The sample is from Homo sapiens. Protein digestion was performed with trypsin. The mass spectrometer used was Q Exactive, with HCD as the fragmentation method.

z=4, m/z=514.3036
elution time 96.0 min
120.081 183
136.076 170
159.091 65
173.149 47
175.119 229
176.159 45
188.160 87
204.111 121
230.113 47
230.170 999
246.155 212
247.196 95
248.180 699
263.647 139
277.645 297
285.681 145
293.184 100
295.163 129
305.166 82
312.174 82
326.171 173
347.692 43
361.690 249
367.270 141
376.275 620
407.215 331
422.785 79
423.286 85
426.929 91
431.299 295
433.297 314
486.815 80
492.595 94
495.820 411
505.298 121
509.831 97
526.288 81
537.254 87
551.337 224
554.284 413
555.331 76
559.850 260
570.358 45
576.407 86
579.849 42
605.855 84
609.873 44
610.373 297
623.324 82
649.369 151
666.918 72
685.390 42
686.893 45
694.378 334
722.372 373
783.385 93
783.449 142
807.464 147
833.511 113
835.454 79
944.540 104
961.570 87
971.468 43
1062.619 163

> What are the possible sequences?
1. [+42.0106]-AHRFPALTQEQK[+229.1629]K[+229.1629]: secure

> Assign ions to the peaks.
230.170: intact tag; 376.275: y1; 554.284: b4; 495.820: y4++; 722.372: b6; 694.378: a6; 407.215: b3; 277.645: b4++; 610.373: y6++; 431.299: y3++; 559.850: y5++; 361.690: b6++; 551.337: y5-NH3++; 120.081: immonium F; 326.171: b5++; 807.464: a7; 367.270: y2++; 204.111: b3++; 537.254: b4-NH3; 423.286: y3-NH3++ isotope; 526.288: a4; 486.815: y4-H2O++; 835.454: b7; 422.785: y3-NH3++; 666.918: y7++; 230.113: TQ internal

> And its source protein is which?
Fructose-bisphosphate aldolase B (ALDOB, P05062), residues 2 to 14.

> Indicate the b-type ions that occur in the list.
b3, b4, b5, b6 and b7.

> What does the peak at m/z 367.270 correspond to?
Peak m/z 367.270 -> y2++: the last 2 residues (KK), charge 2+.